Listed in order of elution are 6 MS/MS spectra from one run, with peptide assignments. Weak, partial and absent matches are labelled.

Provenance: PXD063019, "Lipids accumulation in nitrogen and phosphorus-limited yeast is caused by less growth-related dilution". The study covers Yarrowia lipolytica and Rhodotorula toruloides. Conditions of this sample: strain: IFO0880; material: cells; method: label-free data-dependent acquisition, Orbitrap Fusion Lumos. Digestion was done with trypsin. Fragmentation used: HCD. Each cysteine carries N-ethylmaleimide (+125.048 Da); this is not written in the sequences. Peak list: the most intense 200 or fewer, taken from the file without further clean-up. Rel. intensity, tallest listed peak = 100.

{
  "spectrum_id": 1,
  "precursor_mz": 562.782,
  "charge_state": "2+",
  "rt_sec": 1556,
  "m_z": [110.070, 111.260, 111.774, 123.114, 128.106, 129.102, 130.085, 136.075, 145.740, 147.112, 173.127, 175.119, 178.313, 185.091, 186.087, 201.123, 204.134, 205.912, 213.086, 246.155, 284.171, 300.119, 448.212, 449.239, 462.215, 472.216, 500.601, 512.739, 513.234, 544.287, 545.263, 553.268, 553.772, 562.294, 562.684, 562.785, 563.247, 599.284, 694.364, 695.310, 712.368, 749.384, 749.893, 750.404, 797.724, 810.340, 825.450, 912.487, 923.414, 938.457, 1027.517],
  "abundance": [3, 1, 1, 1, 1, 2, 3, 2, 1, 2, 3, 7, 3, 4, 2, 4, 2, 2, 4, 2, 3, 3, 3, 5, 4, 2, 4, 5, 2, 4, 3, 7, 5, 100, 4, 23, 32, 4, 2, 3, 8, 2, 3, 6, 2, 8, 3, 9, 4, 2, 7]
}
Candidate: PDSILEGEHK
Reliability: almost certain, 99%
Not ruled out: n/a
Modified residues: none; Theoretical neutral mass: 1123.5510 Da; Intensity explained: 24%; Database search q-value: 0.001; Precursor neutral mass: 1123.549 Da
Assignments:
  110.070 immonium H
  129.102 y1-H2O
  130.085 y1-NH3
  147.112 y1
  185.091 a2
  213.086 b2
  284.171 y2
  300.119 b3
  562.785 precursor^2
  599.284 y5
  694.364 y6-H2O
  712.368 y6
  825.450 y7
  912.487 y8
  1027.517 y9

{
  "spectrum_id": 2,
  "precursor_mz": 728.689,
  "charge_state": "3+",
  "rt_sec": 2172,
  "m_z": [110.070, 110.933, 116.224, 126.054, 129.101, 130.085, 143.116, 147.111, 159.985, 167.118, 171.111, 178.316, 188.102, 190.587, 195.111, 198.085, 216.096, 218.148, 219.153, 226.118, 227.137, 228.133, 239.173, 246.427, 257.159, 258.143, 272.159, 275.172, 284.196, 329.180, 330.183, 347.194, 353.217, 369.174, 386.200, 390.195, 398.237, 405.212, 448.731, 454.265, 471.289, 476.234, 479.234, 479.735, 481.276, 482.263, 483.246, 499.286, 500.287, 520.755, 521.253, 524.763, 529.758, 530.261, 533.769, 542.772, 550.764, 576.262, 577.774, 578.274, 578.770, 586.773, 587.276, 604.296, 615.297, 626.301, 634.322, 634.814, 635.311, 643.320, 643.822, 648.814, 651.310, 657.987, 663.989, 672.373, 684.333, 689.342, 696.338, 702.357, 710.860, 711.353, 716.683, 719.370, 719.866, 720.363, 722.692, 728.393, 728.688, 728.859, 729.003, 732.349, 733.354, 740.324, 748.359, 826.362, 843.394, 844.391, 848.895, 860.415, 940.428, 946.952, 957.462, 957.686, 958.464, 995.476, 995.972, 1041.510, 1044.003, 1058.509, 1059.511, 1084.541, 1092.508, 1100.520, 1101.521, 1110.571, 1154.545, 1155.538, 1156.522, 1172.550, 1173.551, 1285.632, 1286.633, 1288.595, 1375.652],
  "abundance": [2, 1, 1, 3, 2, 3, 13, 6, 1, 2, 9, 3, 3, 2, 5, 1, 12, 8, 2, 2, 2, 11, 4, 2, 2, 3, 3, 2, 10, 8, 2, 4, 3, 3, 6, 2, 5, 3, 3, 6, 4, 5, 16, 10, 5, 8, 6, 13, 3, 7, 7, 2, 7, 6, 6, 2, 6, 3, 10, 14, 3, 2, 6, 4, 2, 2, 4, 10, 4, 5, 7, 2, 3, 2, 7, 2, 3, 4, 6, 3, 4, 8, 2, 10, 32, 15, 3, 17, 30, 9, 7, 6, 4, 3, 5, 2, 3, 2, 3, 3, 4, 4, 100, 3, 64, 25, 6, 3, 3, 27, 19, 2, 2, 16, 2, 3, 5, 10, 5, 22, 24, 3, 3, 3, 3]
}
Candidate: PPPPVPSHSSTPDAQLADDQK
Reliability: almost certain, 99%
Not ruled out: n/a
Modified residues: none; Theoretical neutral mass: 2183.0495 Da; Intensity explained: 20%; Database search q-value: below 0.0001; Precursor neutral mass: 2183.045 Da
Assignments:
  110.070 immonium H
  129.101 y1-H2O
  130.085 y1-NH3
  147.111 y1
  167.118 a2
  195.111 b2
  257.159 y2-H2O
  258.143 y2-NH3
  275.172 y2
  390.195 y3
  405.212 b8^2
  448.731 b9^2
  483.246 b10-H2O^2
  533.769 b11-H2O^2
  542.772 b11^2
  550.764 y10^2
  576.262 y5
  648.814 b13^2
  663.989 y19^3
  672.373 b7
  684.333 b14^2
  689.342 y6
  696.338 y20^3
  722.692 precursor-H2O^3
  728.688 precursor^3
  748.359 b15^2
  848.895 y16^2
  946.952 y18^2
  995.476 y19^2
  995.972 y19^2+i
  1044.003 y20^2
  1084.541 b11
  1100.520 y10
  1101.521 y10+i
  1288.595 y12

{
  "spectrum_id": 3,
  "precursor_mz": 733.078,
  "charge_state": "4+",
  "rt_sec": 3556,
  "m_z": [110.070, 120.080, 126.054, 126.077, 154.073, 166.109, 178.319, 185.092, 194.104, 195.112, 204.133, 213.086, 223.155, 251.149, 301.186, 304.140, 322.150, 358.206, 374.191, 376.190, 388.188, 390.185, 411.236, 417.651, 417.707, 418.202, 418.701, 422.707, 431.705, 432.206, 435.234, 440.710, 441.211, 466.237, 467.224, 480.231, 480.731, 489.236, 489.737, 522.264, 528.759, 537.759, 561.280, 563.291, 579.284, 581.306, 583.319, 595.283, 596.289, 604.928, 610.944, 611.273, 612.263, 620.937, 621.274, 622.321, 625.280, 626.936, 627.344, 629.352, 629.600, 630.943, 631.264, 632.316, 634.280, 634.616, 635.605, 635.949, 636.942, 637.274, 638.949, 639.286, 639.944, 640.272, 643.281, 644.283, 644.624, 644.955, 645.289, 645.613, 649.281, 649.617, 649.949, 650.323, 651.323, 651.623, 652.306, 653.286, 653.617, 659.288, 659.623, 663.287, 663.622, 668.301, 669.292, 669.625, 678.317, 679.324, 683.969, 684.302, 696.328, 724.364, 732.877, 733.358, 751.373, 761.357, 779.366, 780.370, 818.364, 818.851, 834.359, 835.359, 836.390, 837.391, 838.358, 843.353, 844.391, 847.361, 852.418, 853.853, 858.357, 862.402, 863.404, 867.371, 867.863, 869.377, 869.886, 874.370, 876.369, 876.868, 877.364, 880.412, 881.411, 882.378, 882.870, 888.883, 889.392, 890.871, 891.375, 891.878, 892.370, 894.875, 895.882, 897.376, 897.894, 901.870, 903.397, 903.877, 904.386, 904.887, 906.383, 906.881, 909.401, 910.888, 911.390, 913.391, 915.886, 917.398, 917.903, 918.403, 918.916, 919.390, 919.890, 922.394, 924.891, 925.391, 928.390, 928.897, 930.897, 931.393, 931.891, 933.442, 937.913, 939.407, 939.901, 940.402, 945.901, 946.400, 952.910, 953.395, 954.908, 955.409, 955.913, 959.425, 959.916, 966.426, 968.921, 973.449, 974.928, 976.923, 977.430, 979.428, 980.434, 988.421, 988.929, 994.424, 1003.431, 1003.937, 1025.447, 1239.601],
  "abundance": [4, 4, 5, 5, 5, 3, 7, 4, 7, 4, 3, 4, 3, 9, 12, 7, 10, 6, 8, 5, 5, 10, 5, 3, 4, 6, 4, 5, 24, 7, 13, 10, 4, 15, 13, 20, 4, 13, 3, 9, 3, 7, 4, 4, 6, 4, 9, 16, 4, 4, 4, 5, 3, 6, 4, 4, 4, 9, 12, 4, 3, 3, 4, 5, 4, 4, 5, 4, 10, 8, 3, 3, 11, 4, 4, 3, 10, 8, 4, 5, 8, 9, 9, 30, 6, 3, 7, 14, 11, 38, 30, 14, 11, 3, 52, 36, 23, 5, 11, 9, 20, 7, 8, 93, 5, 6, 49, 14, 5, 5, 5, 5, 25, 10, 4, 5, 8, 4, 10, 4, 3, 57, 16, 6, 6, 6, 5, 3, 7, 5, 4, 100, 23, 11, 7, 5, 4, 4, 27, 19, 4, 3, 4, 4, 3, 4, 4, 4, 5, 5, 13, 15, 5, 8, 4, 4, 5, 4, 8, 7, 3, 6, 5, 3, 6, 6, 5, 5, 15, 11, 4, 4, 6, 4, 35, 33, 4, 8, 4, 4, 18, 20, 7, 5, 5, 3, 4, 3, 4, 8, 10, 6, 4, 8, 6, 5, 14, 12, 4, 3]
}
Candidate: SPHLSGAETPPPFAFQSPGESQPQTPGK with an iron(III) ion in place of three protons (+52.911 Da); the site is not settled
Reliability: about even, 40%
Not ruled out: anything else, about even, 60%
Precursor neutral mass: 2928.283 Da
Assignments:
  110.070 immonium H
  120.080 immonium F
  185.092 b2
  204.133 y2
  301.186 y3
  304.140 b3-H2O
  322.150 b3
  390.185 b8^2
  431.705 b9-H2O^2
  432.206 b9-H2O^2+i
  435.234 b4
  440.710 b9^2
  441.211 internal SQPQ
  480.231 b10-H2O^2
  480.731 b10-H2O^2+i
  489.236 b10^2
  489.737 b10^2+i
  522.264 b5
  528.759 b11-H2O^2
  537.759 b11^2
  561.280 b6-H2O
  563.291 internal PHLSGA
  579.284 b6
  627.344 y6
  632.316 b7-H2O
  650.323 b7
  651.323 b7+i
  751.373 a8
  761.357 b8-H2O
  779.366 b8
  780.370 b8+i
  852.418 a9
  862.402 b9-H2O
  863.404 b9-H2O+i
  880.412 b9
  881.411 b9+i
  919.390 y17-H2O^2
  919.890 y17-H2O^2+i
  928.390 y17^2
  928.897 y17^2+i
  976.923 y18^2
  977.430 y18^2+i
  1025.447 y19^2

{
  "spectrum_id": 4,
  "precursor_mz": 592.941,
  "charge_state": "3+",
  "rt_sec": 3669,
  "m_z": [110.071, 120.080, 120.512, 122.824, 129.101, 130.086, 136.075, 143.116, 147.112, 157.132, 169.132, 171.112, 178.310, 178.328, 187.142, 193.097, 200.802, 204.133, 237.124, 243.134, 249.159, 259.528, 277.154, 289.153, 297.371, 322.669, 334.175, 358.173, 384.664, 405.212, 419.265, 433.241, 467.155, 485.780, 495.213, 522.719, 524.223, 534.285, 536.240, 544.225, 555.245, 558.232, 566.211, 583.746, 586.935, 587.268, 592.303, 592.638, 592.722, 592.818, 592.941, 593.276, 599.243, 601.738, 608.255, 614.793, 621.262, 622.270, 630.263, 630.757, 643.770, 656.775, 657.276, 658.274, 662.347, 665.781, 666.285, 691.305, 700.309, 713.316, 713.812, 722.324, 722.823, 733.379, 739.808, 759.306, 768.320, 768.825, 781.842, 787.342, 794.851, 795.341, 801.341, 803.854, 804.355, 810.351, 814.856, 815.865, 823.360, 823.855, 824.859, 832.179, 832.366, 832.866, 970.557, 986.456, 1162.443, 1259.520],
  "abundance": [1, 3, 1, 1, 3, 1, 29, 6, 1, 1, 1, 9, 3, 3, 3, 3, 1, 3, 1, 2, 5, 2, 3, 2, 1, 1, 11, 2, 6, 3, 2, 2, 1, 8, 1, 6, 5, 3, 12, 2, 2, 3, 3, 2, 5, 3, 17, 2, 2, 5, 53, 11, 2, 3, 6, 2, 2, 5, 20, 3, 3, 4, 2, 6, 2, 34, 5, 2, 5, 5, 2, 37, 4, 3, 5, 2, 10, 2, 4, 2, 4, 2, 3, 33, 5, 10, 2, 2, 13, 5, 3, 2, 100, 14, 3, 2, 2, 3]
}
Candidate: LGYIAPDFEAQTTQGK plus a calcium ion in place of two protons (+37.947 Da), site not determined
Reliability: about even, 45%
Not ruled out: LGYLAPDFEAQTTQGK, carrying a calcium ion in place of two protons (+37.947 Da) at an undetermined site, about even, 45%
Precursor neutral mass: 1775.801 Da
Assignments for the leading candidate:
  120.080 immonium F
  129.101 y1-H2O
  130.086 y1-NH3
  136.075 immonium Y
  143.116 a2
  147.112 y1
  171.112 b2
  204.133 y2
  249.159 internal YI-CO
  277.154 internal YI
  322.669 y6-H2O^2
  334.175 b3
  405.212 internal GYIA
  433.241 y4
  534.285 y5
  536.240 y14^3
  555.245 y15^3
  586.935 precursor-H2O^3
  587.268 precursor-H2O^3+i
  592.941 precursor^3
  593.276 precursor^3+i
  621.262 y11-H2O^2
  630.263 y11^2
  656.775 y12-H2O^2
  657.276 y12-H2O^2+i
  662.347 y6
  665.781 y12^2
  666.285 y12^2+i
  713.316 y13-H2O^2
  713.812 y13-H2O^2+i
  722.324 y13^2
  722.823 y13^2+i
  733.379 y7
  768.320 b7
  794.851 y14-H2O^2
  795.341 y14-NH3^2
  803.854 y14^2
  804.355 y14^2+i
  823.360 y15-H2O^2
  823.855 y15-H2O^2+i
  832.366 y15^2
  832.866 y15^2+i
  1162.443 y10
  1259.520 y11

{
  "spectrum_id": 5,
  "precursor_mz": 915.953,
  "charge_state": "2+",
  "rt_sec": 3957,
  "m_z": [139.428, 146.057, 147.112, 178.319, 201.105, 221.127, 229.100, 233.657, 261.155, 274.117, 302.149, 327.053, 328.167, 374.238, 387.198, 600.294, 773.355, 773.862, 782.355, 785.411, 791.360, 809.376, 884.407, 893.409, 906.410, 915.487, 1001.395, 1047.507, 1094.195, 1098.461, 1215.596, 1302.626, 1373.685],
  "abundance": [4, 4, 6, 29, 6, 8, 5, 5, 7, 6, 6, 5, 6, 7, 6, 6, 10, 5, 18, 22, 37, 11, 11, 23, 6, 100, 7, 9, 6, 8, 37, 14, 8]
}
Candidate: SWLAASPAPDSPEAIYR
Reliability: highly likely, 90%
Not ruled out: n/a
Modified residues: none; Theoretical neutral mass: 1829.8948 Da; Intensity explained: 16%; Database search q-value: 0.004; Precursor neutral mass: 1829.891 Da
Assignments:
  274.117 b2
  387.198 b3
  1047.507 y9
  1215.596 y11
  1302.626 y12

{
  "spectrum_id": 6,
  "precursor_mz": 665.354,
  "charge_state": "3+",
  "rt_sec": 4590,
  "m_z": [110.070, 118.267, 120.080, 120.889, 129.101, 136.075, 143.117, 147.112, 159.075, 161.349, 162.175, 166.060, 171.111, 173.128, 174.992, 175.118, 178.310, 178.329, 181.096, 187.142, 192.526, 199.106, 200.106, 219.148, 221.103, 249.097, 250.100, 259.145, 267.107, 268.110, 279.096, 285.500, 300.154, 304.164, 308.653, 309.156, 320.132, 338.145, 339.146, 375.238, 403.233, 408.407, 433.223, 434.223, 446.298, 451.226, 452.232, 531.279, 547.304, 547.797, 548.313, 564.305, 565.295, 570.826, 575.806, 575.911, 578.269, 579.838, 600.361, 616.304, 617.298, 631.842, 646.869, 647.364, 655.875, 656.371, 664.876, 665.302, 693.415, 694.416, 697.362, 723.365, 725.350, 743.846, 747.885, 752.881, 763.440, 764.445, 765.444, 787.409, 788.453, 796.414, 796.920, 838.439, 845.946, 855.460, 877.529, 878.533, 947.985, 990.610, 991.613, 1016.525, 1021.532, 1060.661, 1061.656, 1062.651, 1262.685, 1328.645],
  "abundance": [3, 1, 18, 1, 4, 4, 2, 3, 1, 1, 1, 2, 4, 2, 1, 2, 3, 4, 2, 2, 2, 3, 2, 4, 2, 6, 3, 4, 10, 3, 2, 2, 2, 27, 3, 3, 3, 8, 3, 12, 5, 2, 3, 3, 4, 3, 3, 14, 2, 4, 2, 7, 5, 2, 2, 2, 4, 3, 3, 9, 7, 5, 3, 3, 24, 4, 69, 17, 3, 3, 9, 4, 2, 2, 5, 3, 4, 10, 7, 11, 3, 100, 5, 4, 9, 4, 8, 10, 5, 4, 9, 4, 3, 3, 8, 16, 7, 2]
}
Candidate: VGFVPTMGALHDGH[Oxidation]LSLVK
Reliability: less likely, 35%
Not ruled out: VGFVPTMGALH[Oxidation]DGHLSLVK, less likely, 35%; anything else, less likely, 30%
Precursor neutral mass: 1993.040 Da
Assignments for the leading candidate:
  110.070 immonium H
  120.080 immonium F
  129.101 a2
  147.112 y1
  171.111 internal PT-CO
  181.096 internal PT-H2O
  199.106 internal PT
  304.164 b3
  375.238 a4
  403.233 b4
  434.223 y8-NH3^2
  446.298 y4
  631.842 y12^2
  697.362 y13^2
  747.885 y14^2
  787.409 y15-H2O^2
  796.414 y15^2
  796.920 y15^2+i
  845.946 y16^2
  947.985 y18^2
  1021.532 y9
  1262.685 y12